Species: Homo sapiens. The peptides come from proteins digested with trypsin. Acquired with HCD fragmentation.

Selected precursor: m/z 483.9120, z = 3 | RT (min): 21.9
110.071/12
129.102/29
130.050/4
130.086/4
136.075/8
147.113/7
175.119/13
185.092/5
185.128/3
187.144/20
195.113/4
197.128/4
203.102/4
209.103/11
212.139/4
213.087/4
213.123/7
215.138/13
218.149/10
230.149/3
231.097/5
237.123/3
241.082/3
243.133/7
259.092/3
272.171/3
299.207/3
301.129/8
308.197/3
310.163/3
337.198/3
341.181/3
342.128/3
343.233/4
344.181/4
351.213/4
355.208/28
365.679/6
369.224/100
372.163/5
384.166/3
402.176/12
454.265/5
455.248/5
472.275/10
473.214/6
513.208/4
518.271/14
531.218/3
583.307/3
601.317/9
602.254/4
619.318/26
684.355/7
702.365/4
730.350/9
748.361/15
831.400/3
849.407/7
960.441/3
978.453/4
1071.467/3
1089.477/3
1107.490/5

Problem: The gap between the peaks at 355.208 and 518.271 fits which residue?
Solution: Taking the difference yields 163.063, in agreement with tyrosine (Y), residue mass 163.063.

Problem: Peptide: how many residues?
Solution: Peptide length = 12 residues.

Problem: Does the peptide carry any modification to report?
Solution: No.

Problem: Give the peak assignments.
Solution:
* 110.071 = H immonium
* 129.102 = y1-H2O
* 130.086 = y1-NH3
* 136.075 = Y immonium
* 147.113 = y1
* 187.144 = TL-CO internal
* 197.128 = TL-H2O internal
* 203.102 = ET-CO internal
* 209.103 = HA internal
* 212.139 = b2-H2O
* 213.087 = ET-H2O internal
* 213.123 = b2-NH3
* 215.138 = TL internal
* 218.149 = y2
* 230.149 = b2
* 231.097 = ET internal
* 241.082 = EE-H2O internal
* 243.133 = LE internal
* 259.092 = EE internal
* 301.129 = YH internal
* 310.163 = y5^2
* 337.198 = y3-H2O
* 343.233 = b3
* 344.181 = TLE internal
* 355.208 = y3
* 365.679 = y6-H2O^2
* 372.163 = YHA internal
* 384.166 = TYH-H2O internal
* 402.176 = TYH internal
* 454.265 = b4-H2O
* 455.248 = b4-NH3
* 472.275 = b4
* 473.214 = TYHA internal
* 518.271 = y4
* 531.218 = ETYH internal
* 583.307 = b5-H2O
* 601.317 = b5
* 619.318 = y5
* 684.355 = b6-H2O
* 702.365 = b6
* 730.350 = y6-H2O
* 748.361 = y6
* 831.400 = b7
* 849.407 = y7
* 960.441 = y8-H2O
* 978.453 = y8
* 1089.477 = y9-H2O
* 1107.490 = y9

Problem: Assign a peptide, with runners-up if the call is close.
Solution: KTLEETETYHAK, probability 0.99

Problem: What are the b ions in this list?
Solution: b2, b3, b4, b5, b6 and b7.

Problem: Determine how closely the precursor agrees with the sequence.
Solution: The m/z should be 483.9122 in theory, so the error is -0.4 ppm.